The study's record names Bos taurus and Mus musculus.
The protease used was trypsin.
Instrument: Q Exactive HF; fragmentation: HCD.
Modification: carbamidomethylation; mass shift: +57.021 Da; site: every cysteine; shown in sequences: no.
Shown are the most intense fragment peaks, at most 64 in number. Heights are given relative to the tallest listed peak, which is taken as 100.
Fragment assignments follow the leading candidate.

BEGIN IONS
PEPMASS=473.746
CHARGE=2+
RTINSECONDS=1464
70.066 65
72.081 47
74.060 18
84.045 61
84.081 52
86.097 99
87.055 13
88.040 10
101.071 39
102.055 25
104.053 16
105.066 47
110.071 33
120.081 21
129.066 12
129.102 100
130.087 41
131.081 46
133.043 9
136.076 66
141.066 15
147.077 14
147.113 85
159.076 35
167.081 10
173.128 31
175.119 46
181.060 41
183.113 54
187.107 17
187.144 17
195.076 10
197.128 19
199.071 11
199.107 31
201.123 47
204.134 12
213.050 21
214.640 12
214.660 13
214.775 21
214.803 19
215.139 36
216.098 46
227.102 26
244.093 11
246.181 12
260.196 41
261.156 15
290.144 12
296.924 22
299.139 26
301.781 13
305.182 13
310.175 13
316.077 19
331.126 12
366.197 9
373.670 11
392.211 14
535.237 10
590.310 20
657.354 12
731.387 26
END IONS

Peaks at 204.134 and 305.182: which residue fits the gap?
Delta = 101.048; match: threonine (T) (residue mass 101.048).

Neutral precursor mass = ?
First m/z − 1.00728, then × 2: 945.477 Da.

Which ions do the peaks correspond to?
- y1+, 147.11
- y2+, 204.13
- y3+, 305.18
- y4+, 392.21
- y7+, 731.39
- y7++, 366.20
- b2+, 216.10
- y1-H2O+, 129.10
- y1-NH3+, 130.09
- y2-NH3+, 187.11
- b2-NH3+, 199.07
- Imm-P, 70.07
- Imm-T, 74.06
- Imm-E-H2O, 84.05
- Imm-K-NH3, 84.08
- Imm-L/I, 86.10
- Imm-Q, 101.07
- Imm-E, 102.06

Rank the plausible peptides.
SQPELSTGK
Estimated confidence: 0.98

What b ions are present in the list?
b2.

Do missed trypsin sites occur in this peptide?
There are none.

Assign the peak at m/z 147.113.
The peak at m/z 147.113 is assigned to y1+, which represents the last residue (K), charge 1+.